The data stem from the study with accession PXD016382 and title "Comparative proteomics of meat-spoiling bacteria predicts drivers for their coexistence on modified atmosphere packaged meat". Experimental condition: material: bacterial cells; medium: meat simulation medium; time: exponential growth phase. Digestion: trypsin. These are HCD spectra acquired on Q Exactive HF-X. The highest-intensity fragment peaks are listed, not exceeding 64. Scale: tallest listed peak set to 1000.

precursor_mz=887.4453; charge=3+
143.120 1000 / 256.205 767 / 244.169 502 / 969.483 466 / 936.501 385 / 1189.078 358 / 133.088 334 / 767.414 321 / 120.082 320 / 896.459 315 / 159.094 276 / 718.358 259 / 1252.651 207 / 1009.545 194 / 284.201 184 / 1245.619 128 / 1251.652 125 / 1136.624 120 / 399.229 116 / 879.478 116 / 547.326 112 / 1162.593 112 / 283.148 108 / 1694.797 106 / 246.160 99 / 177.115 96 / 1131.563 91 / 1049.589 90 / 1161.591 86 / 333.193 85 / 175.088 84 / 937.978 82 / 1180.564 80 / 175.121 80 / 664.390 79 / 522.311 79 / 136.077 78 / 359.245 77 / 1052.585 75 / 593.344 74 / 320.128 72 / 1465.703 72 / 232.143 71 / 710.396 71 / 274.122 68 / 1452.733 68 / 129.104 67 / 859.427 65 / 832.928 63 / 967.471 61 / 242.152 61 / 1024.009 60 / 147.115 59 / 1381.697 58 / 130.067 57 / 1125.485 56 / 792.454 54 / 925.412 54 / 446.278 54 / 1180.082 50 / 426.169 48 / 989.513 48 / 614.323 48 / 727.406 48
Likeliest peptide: (cam)-IIDSQLSEHQAEGWLEGYTLTGR
ID confidence: 80%
Not ruled out: -
Neutral mass: 2659.314 Da
Interpreted peaks: 136.08 -> immonium Y; 143.12 -> a1; 159.09 -> immonium W; 175.12 -> y1; 232.14 -> y2; 242.15 -> internal-QL; 256.21 -> a2; 284.20 -> b2; 333.19 -> y3; 399.23 -> b3; 446.28 -> y4; 547.33 -> y5; 614.32 -> b5; 710.40 -> y6; 718.36 -> y13-NH3++; 727.41 -> b6; 767.41 -> y7; 859.43 -> y15++; 896.46 -> y8; 967.47 -> y17++; 1009.55 -> y9; 1024.01 -> y18++; 1131.56 -> y20++; 1180.56 -> y21-NH3++; 1189.08 -> y21++; 1245.62 -> y22++; 1252.65 -> y11; 1381.70 -> y12; 1452.73 -> y13; 1465.70 -> b13